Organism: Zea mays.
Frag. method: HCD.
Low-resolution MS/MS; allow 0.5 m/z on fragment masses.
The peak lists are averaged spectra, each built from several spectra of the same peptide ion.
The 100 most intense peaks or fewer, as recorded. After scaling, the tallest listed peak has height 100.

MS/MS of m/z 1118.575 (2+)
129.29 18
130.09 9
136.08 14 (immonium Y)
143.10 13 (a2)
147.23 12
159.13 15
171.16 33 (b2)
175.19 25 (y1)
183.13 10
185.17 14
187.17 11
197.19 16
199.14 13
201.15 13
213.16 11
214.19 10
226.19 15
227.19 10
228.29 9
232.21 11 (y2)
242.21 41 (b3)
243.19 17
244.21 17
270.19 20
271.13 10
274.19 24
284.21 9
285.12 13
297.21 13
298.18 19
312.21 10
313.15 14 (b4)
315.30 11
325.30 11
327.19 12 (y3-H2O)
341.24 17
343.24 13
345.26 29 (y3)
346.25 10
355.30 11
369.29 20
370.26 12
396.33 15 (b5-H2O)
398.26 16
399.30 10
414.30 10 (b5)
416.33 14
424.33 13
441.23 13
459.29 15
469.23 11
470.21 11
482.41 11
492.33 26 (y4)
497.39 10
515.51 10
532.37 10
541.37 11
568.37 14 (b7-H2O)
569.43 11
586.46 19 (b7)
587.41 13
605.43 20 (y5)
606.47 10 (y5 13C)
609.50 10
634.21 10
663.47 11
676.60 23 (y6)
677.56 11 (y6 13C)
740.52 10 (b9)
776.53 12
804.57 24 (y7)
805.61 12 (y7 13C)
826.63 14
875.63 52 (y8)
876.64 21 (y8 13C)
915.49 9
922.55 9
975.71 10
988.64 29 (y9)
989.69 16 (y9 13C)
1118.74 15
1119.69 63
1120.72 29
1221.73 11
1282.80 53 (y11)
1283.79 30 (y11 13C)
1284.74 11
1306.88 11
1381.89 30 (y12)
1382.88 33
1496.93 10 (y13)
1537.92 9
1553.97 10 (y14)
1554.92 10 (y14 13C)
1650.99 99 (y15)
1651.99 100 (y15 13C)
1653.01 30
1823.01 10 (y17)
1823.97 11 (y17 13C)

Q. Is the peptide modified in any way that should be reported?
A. No, there is none to report.

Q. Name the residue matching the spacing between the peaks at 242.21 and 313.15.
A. Difference 70.94, in line with alanine (A) (residue mass 71.04).

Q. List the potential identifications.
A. VAAATGDPGDVYMLAQALFLGR
Match confidence: 0.99

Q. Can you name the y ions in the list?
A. y1, y2, y3, y4, y5, y6, y7, y8, y9, y11, y12, y13, y14, y15 and y17.

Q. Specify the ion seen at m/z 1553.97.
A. Peak m/z 1553.97 -> y14: the last 14 residues (GDVYMLAQALFLGR), charge 1+.

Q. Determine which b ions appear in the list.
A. b2, b3, b4, b5, b7 and b9.